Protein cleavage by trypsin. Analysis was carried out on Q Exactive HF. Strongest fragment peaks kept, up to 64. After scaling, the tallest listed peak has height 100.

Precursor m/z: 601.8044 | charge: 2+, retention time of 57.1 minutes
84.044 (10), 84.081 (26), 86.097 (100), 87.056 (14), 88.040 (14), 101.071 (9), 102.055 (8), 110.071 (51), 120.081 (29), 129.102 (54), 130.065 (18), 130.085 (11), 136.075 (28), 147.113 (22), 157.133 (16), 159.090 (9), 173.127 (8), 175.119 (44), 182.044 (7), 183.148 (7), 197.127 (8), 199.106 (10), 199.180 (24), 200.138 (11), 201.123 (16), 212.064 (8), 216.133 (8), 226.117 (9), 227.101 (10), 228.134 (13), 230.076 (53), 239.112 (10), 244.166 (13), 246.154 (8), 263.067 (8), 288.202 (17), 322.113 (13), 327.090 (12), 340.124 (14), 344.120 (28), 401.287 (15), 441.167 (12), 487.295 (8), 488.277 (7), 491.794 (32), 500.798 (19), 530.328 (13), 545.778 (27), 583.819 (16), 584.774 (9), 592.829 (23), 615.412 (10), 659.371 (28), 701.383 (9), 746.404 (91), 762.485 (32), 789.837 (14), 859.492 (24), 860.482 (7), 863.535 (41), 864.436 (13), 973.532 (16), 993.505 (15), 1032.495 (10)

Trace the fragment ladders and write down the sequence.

A precursor at m/z 601.8044 with charge 2+ means a neutral mass of 1201.594 Da.

Start at 19.018 (water plus a proton) and follow the y series from the C-terminus:
y1 175.119: +156.101 = R
y2 288.202: +113.083 = L/I
y3 401.287: +113.085 = L/I
y4 530.328: +129.041 = E
y5 659.371: +129.043 = E
y6 746.404: +87.033 = S
y7 859.492: +113.088 = L/I
y8 973.532: +114.040 = N
From the last y ion to the intact peptide (MH+): 229.07 = perhaps D + N (order unknown)

From the N-terminus, the b series, with one proton (1.007) as its origin:
b2 230.076: +229.069 = perhaps D + N (order unknown)
b3 344.120: +114.044 = N

That gives [gap 229.069]NLSEELLR; these steps do not settle the rest. Any L could be I.

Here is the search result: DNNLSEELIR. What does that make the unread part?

The gap of 229.069 is DN, calculated 229.070.
Calculated mass 1201.594 Da; observed 1201.594 Da.

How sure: high, 99%
Peak identities: imm E-H2O = 84.04 | imm L/I = 86.10 | imm N = 87.06 | a1 = 88.04 | imm E = 102.06 | y1 = 175.12 | b2-H2O = 212.06 | b2 = 230.08 | y2 = 288.20 | b3-NH3 = 327.09 | b3 = 344.12 | y3 = 401.29 | y4 = 530.33 | y5 = 659.37 | y6 = 746.40 | y7 = 859.49 | y8 = 973.53